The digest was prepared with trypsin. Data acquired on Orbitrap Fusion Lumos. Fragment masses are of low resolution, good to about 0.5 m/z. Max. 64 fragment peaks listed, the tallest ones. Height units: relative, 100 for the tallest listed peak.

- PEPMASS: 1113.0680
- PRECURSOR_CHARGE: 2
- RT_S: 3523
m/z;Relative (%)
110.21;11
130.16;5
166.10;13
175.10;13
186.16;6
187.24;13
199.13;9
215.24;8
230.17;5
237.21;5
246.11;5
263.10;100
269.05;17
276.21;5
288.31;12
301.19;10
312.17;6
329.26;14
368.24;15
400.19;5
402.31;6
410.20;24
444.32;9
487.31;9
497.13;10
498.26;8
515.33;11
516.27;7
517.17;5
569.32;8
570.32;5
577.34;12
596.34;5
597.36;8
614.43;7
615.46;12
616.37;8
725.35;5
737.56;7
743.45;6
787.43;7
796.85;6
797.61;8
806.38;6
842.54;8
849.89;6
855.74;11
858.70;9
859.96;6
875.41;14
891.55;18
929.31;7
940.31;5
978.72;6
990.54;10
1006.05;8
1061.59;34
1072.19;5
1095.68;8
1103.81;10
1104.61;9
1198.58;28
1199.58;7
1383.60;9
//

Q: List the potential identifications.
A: TLNDAVEVK[+57.0215]HADNALTFGPR, 90%

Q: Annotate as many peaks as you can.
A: imm. H (110.21), y1 (175.10), a2 (187.24), b2 (215.24), a3 (301.19), y3 or b3 (329.26), b4 (444.32), a5 (487.31), b5-H2O (497.13), b5 (515.33), y5 (577.34), b6-H2O (596.34), b6-NH3 (597.36), b6 (614.43), b7-H2O (725.35), y14-H2O 2+ (797.61), y14 2+ (806.38), b8 (842.54), y8 (875.41), y16 2+ (891.55), y9 (990.54), y18 2+ (1006.05), y10 (1061.59), y11 (1198.58), y11 13C (1199.58), y12 (1383.60)

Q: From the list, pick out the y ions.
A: y1, y5, y8, y9, y10, y11, y12, y14, y16 and y18.

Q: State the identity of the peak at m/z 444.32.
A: That's b4 at m/z 444.32, in other words the first 4 residues (TLND), charge 1+.

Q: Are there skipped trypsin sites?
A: None.

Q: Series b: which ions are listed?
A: b2, b4, b5, b6 and b8.